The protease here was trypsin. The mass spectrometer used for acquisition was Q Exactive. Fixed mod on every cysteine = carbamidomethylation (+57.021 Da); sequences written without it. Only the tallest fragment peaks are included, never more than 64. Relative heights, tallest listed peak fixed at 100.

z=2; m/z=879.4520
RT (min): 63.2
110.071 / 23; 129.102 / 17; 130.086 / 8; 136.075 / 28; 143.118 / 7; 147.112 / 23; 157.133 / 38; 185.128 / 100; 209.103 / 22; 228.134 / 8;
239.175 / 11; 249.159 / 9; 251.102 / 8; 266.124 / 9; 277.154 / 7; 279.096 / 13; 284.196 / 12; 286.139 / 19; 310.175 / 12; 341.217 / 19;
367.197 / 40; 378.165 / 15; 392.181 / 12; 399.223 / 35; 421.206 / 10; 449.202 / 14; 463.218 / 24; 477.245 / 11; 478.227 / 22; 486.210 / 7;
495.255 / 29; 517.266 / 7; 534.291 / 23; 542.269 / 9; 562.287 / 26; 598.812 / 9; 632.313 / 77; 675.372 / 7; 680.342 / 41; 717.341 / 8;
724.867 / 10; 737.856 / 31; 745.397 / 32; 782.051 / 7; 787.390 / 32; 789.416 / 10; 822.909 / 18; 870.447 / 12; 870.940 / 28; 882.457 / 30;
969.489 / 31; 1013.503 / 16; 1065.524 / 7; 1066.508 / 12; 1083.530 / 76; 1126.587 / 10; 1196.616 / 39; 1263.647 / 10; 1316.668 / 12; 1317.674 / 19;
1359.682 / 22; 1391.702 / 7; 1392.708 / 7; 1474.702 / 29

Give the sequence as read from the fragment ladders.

Neutral precursor mass: 1756.889 Da, from m/z 879.4520 at charge 2+.

y series | from C-terminus | start H2O + H+ (19.018):
y1 147.112: +128.094 = K
y2 310.175: +163.063 = Y
y3 367.197: +57.022 = G
y4 495.255: +128.058 = Q
y5 632.313: +137.058 = H
y6 745.397: +113.084 = L/I
y7 882.457: +137.060 = H
y8 969.489: +87.032 = S
y9 1083.530: +114.041 = N
y10 1196.616: +113.086 = L/I
y11 1359.682: +163.066 = Y
y12 1474.702: +115.020 = D
Interval from the last y ion to the full peptide (MH+): 283.19 = unidentified residues

The b series goes from the N-terminus, and its starting value is a proton (1.007):
b2 185.128: +184.121 = a gap (could be A + L/I, in either order)
b3 284.196: +99.068 = V
b4 399.223: +115.027 = D
b5 562.287: +163.064 = Y
b6 675.372: +113.085 = L/I
b7 789.416: +114.044 = N
b9 1013.503: +224.087 = a gap (could be H + S, in either order)
b10 1126.587: +113.084 = L/I
b11 1263.647: +137.060 = H
b12 1391.702: +128.055 = Q
How far from the last b ion to MH+ minus water? 348.18 = unidentified residues

Reading, N- to C-terminus: <gap 184.121>VDYLNSHLHQGYK (unresolved stretches are given as masses). L is written for L/I.

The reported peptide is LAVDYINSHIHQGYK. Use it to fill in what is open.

Gap 184.121 -> LA (184.121)
Its calculated mass is 1756.890 Da, and the precursor gives 1756.889.

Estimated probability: 99%
Fragment matches: [(110.071, "imm. H"), (129.102, "y1-H2O"), (130.086, "y1-NH3"), (136.075, "imm. Y"), (147.112, "y1"), (157.133, "a2"), (185.128, "b2"), (228.134, "IN internal"), (249.159, "YI-CO internal"), (251.102, "DY-CO internal"), (266.124, "HQ internal"), (277.154, "YI internal"), (279.096, "DY internal"), (284.196, "b3"), (286.139, "AVD internal"), (310.175, "y2"), (367.197, "y3"), (378.165, "VDY internal"), (392.181, "DYI internal"), (399.223, "b4"), (449.202, "AVDY internal"), (477.245, "y4-H2O"), (478.227, "y4-NH3"), (486.210, "HQGY internal"), (495.255, "y4"), (534.291, "a5"), (542.269, "y9 2+"), (562.287, "b5"), (598.812, "y10 2+"), (632.313, "y5"), (675.372, "b6"), (680.342, "y11 2+"), (724.867, "b13 2+"), (737.856, "y12 2+"), (745.397, "y6"), (787.390, "y13 2+"), (789.416, "b7"), (822.909, "y14 2+"), (870.447, "prec-H2O 2+"), (870.940, "prec-NH3 2+"), (882.457, "y7"), (969.489, "y8"), (1013.503, "b9"), (1065.524, "y9-H2O"), (1066.508, "y9-NH3"), (1083.530, "y9"), (1126.587, "b10"), (1196.616, "y10"), (1263.647, "b11"), (1359.682, "y11"), (1391.702, "b12"), (1392.708, "b12 13C"), (1474.702, "y12")]